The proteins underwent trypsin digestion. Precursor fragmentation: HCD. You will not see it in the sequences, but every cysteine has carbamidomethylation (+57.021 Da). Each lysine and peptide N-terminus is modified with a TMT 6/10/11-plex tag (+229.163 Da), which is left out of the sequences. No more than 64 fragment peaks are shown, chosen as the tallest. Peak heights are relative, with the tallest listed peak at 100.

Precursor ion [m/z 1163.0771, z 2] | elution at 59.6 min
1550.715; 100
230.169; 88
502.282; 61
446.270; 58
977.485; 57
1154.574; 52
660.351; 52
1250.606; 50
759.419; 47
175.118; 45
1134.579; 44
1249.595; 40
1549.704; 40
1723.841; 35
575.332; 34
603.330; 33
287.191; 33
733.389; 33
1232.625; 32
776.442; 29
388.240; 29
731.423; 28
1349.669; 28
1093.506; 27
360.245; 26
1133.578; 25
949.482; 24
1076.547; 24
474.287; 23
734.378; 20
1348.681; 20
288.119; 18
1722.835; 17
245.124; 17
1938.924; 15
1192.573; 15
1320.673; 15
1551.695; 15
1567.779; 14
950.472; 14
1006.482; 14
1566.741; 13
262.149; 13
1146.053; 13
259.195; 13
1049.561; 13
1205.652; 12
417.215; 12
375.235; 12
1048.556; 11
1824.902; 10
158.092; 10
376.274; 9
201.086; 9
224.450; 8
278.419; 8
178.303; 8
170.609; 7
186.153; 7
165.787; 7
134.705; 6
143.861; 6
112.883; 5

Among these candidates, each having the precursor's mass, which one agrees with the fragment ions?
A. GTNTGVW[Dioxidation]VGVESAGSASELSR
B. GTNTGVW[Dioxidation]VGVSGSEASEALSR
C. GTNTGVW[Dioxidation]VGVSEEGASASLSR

B (GTNTGVW[Dioxidation]VGVSGSEASEALSR). The number of matched b and y ions is 19 for A, 22 for B and 20 for C.

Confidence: 90%
Identified fragments:
175.118 → y1+
262.149 → y2+
375.235 → y3+
446.270 → y4+
733.389 → y7+
1006.482 → y10+
1093.506 → y11+
1192.573 → y12+
1249.595 → y13+
1348.681 → y14+
1566.741 → y15+
1722.835 → y17+
287.191 → b1+
388.240 → b2+
502.282 → b3+
603.330 → b4+
660.351 → b5+
759.419 → b6+
977.485 → b7+
1076.547 → b8+
1133.578 → b9+
1232.625 → b10+
158.092 → y1-NH3+
245.124 → y2-NH3+
1549.704 → y15-NH3+
259.195 → a1+
360.245 → a2+
474.287 → a3+
575.332 → a4+
731.423 → a6+
1048.556 → a8+
1154.574 → precursor-NH3++
201.086 → internal EA
288.119 → internal SEA
417.215 → internal VW[Dioxidation]V
230.169 → tag ion
1049.561 → a8+ 13C
1250.606 → y13+ 13C